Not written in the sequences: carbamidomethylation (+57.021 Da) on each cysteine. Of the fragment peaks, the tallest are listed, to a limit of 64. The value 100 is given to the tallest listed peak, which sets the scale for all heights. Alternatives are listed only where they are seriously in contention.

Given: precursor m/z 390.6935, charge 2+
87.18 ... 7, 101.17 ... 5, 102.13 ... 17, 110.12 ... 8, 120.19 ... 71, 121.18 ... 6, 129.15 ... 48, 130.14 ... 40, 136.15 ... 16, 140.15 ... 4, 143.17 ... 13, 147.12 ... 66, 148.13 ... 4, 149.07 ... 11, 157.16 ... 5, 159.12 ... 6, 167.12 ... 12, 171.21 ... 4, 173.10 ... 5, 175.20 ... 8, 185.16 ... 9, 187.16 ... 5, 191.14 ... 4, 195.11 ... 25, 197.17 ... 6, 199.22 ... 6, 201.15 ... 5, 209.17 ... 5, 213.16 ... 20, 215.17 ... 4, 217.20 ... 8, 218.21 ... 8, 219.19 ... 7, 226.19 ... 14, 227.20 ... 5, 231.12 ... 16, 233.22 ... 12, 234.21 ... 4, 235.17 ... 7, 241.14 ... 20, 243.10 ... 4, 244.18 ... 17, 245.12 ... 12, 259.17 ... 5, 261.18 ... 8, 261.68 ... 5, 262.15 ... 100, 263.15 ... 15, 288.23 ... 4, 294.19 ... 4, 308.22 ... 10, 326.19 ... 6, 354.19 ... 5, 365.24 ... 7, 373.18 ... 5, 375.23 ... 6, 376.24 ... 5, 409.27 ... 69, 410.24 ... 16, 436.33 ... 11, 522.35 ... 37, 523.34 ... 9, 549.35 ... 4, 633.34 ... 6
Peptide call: EIDSLFG (long shot, 25%)
Annotated peaks:
243.10,b(2)+
633.34,y(6)-H2O+
102.13,a(1)+
215.17,a(2)+
120.19,immonium F

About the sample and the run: Organism: Nitrosopumilus maritimus SCM1. The sample: strain: SCM1; material: whole cells; medium: trace metal clean medium with 1 mM ammonia. Proteolysis: trypsin. Analysis was carried out on Orbitrap Fusion. The fragment scans are low resolution (about ±0.5 m/z).